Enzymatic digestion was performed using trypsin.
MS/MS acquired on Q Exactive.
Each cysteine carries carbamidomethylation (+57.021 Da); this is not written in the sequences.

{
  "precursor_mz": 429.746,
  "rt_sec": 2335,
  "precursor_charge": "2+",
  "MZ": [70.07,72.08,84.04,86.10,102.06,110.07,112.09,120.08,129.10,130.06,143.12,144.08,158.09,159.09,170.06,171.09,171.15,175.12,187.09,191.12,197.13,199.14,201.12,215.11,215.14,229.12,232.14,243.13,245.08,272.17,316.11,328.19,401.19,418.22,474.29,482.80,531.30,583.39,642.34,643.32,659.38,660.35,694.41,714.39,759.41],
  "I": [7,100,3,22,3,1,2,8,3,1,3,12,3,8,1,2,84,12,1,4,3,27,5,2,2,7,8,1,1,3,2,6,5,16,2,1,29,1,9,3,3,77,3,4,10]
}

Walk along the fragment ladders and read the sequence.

Given a precursor m/z of 429.746 and a charge of 2+, the neutral mass equals 857.477 Da.

y series, reading in from the C-terminus, initial value water plus a proton (19.018):
y1 175.12: +156.10 = R
y2 232.14: +57.02 = G
y3 418.22: +186.08 = W
y4 531.30: +113.08 = L/I
y5 660.35: +129.05 = E
y6 759.41: +99.06 = V
Step from the final y ion to the whole peptide (MH+): 99.07 = V

b ions, from the N-terminus, starting at a proton (1.007):
b2 199.14: +198.13 = tentatively V + V
b3 328.19: +129.05 = E

Peptide match VVELWGR; calc. mass 857.476 Da. The masses do not tell L from I, so that choice is not read from the ladders.

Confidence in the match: 99%
Explained peaks: 72.08: imm(V), 171.15: a2, 660.35: y5, 531.30: y4, 199.14: b2, 86.10: imm(L/I), 418.22: y3, 175.12: y1, 759.41: y6, 642.34: y5-H2O, 159.09: imm(W), 232.14: y2, 229.12: int(VE), 328.19: b3, 401.19: y3-NH3, 201.12: int(VE-CO), 158.09: y1-NH3, 84.04: imm(E-H2O), 102.06: imm(E), 643.32: y5-NH3, 215.14: int(EL-CO), 112.09: imm(R-NH3), 215.11: y2-NH3, 243.13: int(EL)